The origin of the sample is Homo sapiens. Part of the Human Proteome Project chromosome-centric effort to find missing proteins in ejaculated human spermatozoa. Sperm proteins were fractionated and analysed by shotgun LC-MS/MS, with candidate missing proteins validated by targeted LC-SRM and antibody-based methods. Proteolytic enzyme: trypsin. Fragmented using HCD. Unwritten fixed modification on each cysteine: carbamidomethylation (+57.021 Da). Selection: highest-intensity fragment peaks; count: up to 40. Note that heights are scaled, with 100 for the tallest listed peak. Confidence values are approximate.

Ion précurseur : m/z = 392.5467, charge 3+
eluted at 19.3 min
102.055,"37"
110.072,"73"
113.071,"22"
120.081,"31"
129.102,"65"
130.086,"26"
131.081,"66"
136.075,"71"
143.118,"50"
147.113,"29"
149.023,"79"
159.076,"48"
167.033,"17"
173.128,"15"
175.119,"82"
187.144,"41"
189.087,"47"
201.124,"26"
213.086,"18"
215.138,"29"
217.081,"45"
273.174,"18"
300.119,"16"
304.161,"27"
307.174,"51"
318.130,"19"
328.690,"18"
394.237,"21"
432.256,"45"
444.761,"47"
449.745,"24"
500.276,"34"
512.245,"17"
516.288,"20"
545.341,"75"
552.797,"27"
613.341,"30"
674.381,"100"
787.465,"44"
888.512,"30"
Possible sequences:
1. ASETLELKER	99%
PTMs: none; Elemental formula: C49H86N14O19; Error: -0.9 ppm; Share of listed intensity explained: 58%; Protein: Tektin-like protein 1 (TEKTL1, Q8IYK2); Protein positions: 340-349; Species: Homo sapiens; Neutral mass: 1174.618 Da; Residues whose order the peaks leave open: none
Peak identities: 102.055 -> immonium E; 131.081 -> a2; 159.076 -> b2; 175.119 -> y1; 187.144 -> int(TL-CO); 189.087 -> int(SE-CO); 215.138 -> int(TL); 217.081 -> int(SE); 273.174 -> y4 2+; 300.119 -> int(SET-H2O); 304.161 -> y2; 318.130 -> int(SET); 328.690 -> y5-H2O 2+; 394.237 -> y6 2+; 432.256 -> y3; 444.761 -> y7 2+; 500.276 -> y8-H2O 2+; 545.341 -> y4; 552.797 -> y9 2+; 674.381 -> y5; 787.465 -> y6; 888.512 -> y7